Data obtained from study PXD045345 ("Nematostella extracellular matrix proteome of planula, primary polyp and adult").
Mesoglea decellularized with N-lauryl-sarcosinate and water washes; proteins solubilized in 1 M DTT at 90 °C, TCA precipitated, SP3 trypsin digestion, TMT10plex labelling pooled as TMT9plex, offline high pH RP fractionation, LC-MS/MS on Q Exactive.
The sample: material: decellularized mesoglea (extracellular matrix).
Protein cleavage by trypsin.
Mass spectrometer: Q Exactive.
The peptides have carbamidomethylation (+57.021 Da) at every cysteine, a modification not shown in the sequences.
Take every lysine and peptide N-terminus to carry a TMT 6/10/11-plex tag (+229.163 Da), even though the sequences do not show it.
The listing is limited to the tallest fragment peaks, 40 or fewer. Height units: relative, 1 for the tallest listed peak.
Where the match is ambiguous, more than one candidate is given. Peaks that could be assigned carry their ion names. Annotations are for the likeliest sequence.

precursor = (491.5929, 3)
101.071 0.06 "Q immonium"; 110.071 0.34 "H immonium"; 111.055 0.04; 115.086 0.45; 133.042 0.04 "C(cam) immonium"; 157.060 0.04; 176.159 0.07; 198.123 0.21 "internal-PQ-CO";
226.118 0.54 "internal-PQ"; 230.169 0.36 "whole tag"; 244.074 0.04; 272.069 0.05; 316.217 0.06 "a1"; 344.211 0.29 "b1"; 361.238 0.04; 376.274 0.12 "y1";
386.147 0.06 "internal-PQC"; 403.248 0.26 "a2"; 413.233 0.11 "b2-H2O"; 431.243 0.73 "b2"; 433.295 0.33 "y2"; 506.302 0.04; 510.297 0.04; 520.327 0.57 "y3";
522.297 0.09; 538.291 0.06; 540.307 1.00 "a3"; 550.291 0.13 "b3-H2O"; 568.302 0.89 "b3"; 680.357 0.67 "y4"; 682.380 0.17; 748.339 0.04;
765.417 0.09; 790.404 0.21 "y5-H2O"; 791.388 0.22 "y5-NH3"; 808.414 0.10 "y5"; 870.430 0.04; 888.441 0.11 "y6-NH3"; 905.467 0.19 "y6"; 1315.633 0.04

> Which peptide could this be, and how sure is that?
NSHPQCSGK, probability 0.99

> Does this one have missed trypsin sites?
There are none.

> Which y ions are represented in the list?
y1, y2, y3, y4, y5 and y6.

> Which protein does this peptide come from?
glutamine--fructose-6-phosphate transaminase (isomerizing) (NEMVEDRAFT_v1g175439, A7SXV0), residues 98 to 106.

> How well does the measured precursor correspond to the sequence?
The error is -2.6 ppm relative to the theoretical m/z of 491.5942.